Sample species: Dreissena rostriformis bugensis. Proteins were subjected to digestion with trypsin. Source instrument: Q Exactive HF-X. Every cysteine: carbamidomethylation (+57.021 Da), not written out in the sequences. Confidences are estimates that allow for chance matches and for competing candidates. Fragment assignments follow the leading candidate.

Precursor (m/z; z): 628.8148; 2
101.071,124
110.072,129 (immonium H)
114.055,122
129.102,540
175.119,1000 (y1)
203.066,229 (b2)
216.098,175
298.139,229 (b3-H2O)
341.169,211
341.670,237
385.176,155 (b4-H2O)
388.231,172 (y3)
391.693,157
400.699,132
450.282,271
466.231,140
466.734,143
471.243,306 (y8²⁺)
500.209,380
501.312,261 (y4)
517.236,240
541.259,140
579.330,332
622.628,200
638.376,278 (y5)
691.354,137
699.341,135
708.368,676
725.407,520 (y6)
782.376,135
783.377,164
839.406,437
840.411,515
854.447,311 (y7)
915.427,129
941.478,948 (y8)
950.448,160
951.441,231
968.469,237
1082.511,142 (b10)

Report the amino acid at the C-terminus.
R = arginine.

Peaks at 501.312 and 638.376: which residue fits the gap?
The gap comes to 137.064. The residue that fits is histidine (H), residue mass 137.059.

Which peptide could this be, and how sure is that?
DSISESHLNVR
Match confidence: 99%
Not ruled out: none

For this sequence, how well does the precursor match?
Error in ppm: -0.5 (calculated m/z 628.8151).

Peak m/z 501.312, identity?
The annotation at m/z 501.312 is y4, which stands for the last 4 residues (LNVR), charge 1+.